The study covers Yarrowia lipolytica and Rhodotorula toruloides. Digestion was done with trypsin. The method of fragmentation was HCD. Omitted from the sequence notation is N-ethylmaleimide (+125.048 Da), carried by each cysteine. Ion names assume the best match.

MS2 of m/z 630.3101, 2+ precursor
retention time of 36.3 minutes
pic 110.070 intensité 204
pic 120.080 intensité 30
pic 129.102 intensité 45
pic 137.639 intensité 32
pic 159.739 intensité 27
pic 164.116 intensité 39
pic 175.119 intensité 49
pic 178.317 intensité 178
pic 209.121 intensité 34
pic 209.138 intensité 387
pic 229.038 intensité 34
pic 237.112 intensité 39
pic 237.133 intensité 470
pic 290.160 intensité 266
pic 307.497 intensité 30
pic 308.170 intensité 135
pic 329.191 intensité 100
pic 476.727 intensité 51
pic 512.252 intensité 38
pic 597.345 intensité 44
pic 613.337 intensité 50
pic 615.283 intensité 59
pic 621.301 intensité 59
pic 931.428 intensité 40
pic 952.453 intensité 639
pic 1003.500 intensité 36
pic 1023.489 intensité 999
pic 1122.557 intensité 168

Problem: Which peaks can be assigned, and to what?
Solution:
175.119 y(1) +R
329.191 y(3) +PG
952.453 y(8)
476.727 y(8)²⁺
1023.489 y(9) +A
512.252 y(9)²⁺
1122.557 y(10) +V
237.133 b(2) +HV
308.170 b(3) +A
931.428 b(8)
290.160 b(3)-H2O
209.138 a(2)
621.301 p-H2O²⁺
110.070 immonium H
120.080 immonium F

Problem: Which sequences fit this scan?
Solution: {"HVAPYFSEPGR": 0.99}